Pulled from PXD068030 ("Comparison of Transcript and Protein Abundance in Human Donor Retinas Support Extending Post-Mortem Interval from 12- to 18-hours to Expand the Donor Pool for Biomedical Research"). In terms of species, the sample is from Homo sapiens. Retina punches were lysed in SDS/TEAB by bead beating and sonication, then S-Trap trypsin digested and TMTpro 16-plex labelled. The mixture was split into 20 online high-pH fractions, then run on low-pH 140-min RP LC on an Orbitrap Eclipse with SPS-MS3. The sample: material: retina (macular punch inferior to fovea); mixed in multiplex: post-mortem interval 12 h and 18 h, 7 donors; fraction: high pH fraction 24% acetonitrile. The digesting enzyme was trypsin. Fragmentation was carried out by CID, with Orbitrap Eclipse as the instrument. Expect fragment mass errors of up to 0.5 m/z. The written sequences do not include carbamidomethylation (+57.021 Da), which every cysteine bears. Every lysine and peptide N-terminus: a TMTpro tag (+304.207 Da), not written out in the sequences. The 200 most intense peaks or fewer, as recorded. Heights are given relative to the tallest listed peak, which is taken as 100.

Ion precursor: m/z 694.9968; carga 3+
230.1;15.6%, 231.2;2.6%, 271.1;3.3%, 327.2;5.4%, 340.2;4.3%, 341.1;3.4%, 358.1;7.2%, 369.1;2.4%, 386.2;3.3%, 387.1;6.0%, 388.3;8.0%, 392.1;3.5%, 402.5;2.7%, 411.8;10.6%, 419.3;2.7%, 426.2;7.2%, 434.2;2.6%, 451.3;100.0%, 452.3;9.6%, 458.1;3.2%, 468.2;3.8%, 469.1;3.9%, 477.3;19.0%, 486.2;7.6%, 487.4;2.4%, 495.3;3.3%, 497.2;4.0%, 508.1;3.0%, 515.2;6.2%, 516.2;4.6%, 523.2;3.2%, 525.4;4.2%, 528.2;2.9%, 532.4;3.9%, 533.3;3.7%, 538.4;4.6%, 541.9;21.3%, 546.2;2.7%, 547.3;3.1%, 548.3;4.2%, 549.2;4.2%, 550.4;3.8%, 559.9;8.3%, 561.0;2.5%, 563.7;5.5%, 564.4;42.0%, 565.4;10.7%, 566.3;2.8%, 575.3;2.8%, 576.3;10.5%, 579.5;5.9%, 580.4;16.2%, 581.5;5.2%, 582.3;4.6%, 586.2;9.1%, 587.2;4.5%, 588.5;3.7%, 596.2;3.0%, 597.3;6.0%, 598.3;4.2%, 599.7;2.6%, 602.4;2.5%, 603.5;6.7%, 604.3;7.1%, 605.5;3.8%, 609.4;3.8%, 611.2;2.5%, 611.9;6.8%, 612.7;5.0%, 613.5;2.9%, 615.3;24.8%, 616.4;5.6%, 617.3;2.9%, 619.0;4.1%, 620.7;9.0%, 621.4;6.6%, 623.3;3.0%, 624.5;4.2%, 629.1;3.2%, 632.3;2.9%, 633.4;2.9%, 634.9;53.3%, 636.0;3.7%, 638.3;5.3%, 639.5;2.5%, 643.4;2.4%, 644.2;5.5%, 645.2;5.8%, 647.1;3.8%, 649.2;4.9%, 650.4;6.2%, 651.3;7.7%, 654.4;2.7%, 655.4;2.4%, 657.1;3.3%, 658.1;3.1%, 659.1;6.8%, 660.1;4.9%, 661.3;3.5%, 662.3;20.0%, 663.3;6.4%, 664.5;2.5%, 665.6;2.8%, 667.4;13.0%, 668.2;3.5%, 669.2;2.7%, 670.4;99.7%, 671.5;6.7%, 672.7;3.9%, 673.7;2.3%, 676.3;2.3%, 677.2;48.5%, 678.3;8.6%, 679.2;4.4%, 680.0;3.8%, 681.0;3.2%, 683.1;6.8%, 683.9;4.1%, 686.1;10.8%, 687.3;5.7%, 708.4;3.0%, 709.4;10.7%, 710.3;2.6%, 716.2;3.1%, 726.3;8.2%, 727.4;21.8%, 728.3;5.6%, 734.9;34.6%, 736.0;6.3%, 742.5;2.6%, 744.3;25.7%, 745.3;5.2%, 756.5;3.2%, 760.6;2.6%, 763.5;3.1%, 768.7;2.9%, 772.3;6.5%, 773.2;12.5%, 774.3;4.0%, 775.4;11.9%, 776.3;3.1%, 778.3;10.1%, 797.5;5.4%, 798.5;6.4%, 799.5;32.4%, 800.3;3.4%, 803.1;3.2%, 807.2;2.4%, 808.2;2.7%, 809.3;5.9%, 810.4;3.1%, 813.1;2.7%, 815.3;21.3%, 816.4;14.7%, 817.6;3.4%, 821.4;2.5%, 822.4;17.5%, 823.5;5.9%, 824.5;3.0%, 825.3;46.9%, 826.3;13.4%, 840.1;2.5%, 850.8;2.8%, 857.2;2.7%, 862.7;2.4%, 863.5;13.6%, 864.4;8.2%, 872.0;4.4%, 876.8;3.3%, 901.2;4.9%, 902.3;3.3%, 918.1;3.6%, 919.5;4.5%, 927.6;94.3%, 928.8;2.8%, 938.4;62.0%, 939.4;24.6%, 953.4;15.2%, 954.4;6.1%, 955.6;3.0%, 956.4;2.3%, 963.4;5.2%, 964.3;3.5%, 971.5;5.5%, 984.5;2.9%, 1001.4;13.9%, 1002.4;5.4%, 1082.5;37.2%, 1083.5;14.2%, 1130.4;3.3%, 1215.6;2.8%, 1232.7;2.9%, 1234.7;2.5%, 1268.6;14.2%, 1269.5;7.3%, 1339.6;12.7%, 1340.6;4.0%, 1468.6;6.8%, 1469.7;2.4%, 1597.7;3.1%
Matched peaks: 230.1: y2 +PN; 358.1: y3 +Q; 486.2: y4 +Q; 615.3: y5 +E; 744.3: y6 +E; 815.3: y7 +A; 1001.4: y8 +W; 1130.4: y9 +E; 580.4: b2 +FQ; 709.4: b3 +E; 822.4: b4 +L; 411.8: b4++; 953.4: b5 +M; 477.3: b5++; 1082.5: b6 +E; 541.9: b6++; 1268.6: b7 +W; 634.9: b7++; 1339.6: b8 +A; 670.4: b8++; 1468.6: b9 +E; 734.9: b9++; 1597.7: b10 +E; 799.5: b10++; 863.5: b11++ +Q; 927.6: b12++ +Q; 487.4: y4 isotope; 581.5: b2 isotope; 616.4: y5 isotope; 710.3: b3 isotope; 745.3: y6 isotope; 823.5: b4 isotope; 954.4: b5 isotope; 1002.4: y8 isotope; 1083.5: b6 isotope; 1269.5: b7 isotope; 1340.6: b8 isotope; 1469.7: b9 isotope
Proposed sequence: FQELMEWAEEQQPN, probability 99%
Calculated mass: 2081.9689 Da; Explained intensity: 39%; Taxon: Homo sapiens; Observed mass: 2081.969 Da; Order not fixed by the main ion series: F1-Q2, P13-N14